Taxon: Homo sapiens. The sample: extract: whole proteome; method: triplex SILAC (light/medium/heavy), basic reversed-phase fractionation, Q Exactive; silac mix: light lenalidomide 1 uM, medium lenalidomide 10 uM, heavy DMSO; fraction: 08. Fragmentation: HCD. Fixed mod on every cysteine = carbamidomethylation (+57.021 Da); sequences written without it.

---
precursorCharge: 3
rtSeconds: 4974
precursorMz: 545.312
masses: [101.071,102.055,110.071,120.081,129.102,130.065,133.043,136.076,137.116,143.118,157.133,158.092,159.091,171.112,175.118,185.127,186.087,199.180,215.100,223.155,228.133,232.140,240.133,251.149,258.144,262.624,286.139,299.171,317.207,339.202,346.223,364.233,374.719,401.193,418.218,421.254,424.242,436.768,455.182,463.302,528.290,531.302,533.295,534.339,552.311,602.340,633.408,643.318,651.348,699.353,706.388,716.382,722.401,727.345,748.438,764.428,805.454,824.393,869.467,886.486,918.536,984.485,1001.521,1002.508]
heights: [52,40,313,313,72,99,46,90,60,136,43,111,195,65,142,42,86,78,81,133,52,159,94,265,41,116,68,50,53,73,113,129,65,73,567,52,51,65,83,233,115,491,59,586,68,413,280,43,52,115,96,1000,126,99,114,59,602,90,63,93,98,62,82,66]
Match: HLLVAVDGINALWGR
Est. probability: 0.99
Also possible: none close
Mods: none
Calculated monoisotopic mass: 1632.9100 Da
Explained intensity: 76%
Bond coverage: 13 of 14
Protein: Small ribosomal subunit protein mS29 (DAP3, P51398)
Neutral mass: 1632.914 Da
Order not shown by the fragments: H1-L2
Identified fragments: 110.071: Imm-H, 143.118: int VA-CO, 157.133: int AL-CO, 158.092: y(1)-NH3, 159.091: Imm-W, 171.112: int VA, 175.118: y(1), 185.127: int AL, 186.087: int NA, 215.100: int VD, 223.155: a(2), 228.133: int IN, 232.140: y(2), 251.149: b(2), 286.139: int AVD, 299.171: int INA, 317.207: b(6)^2+, 346.223: b(3)-H2O, 364.233: b(3), 374.719: b(7)^2+, 401.193: y(3)-NH3, 418.218: y(3), 463.302: b(4), 531.302: y(4), 534.339: b(5), 552.311: b(11)^2+, 602.340: y(5), 633.408: b(6), 699.353: y(6)-NH3, 716.382: y(6), 748.438: b(7), 805.454: b(8), 869.467: y(8)-NH3, 886.486: y(8), 918.536: b(9), 984.485: y(9)-NH3, 1001.521: y(9)